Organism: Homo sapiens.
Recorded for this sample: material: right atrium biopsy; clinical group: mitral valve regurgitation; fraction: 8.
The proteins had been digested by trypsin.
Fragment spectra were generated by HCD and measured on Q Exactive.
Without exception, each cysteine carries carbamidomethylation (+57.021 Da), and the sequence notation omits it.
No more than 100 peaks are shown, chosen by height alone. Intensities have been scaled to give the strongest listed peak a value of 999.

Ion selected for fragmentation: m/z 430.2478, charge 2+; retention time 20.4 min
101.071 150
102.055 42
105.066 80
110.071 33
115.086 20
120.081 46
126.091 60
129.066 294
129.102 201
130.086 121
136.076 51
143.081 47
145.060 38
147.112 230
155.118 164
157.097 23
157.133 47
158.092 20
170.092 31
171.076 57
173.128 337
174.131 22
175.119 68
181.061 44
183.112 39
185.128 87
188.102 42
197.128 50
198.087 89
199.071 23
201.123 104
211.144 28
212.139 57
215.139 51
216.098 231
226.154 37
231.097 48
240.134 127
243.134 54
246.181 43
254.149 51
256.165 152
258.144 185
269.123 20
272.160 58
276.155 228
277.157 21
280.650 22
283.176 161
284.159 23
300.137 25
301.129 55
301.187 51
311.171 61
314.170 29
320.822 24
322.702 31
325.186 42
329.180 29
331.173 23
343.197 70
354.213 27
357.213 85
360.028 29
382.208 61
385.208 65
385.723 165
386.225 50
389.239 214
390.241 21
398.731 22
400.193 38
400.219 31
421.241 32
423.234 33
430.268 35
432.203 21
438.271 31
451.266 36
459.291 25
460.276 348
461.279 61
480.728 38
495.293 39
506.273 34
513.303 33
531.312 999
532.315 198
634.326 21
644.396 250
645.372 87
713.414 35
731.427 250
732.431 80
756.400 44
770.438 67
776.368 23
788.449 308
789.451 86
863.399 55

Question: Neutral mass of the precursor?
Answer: It comes to 858.481 Da, via (m/z − 1.00728) × 2.

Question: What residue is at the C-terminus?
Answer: Lysine (K).

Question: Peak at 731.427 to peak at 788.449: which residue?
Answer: The match is glycine (G): gap 57.022, residue mass 57.021.

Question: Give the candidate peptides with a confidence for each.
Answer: {"AGSLAALEK": "near certain, 99%"}

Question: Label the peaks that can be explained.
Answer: 101.07 a2, 102.06 immonium E, 115.09 internal AA-CO, 129.07 b2, 129.10 y1-H2O, 130.09 y1-NH3, 143.08 internal AA, 145.06 internal GS, 147.11 y1, 157.13 internal LA-CO, 173.13 internal SL-CO, 174.13 internal SL-CO+i, 183.11 internal SL-H2O, 185.13 internal LA, 188.10 a3, 198.09 b3-H2O, 201.12 internal SL, 215.14 internal LE-CO, 216.10 b3, 243.13 internal LE, 254.15 internal SLA-H2O, 256.17 internal LAA, 258.14 y2-H2O, 272.16 internal SLA, 276.16 y2, 277.16 y2+i, 301.19 a4, 311.17 b4-H2O, 314.17 internal ALE, 322.70 y6²⁺, 329.18 b4, 343.20 internal SLAA, 357.21 y7-H2O²⁺, 382.21 b5-H2O, 385.21 internal AALE, 385.72 y8-H2O²⁺, 386.23 y8-H2O²⁺+i, 389.24 y3, 390.24 y3+i, 400.22 b5, 421.24 p-H2O²⁺, 460.28 y4, 461.28 y4+i, 513.30 y5-H2O, 531.31 y5, 532.32 y5+i, 644.40 y6, 713.41 y7-H2O, 731.43 y7, 732.43 y7+i, 770.44 y8-H2O, 788.45 y8, 789.45 y8+i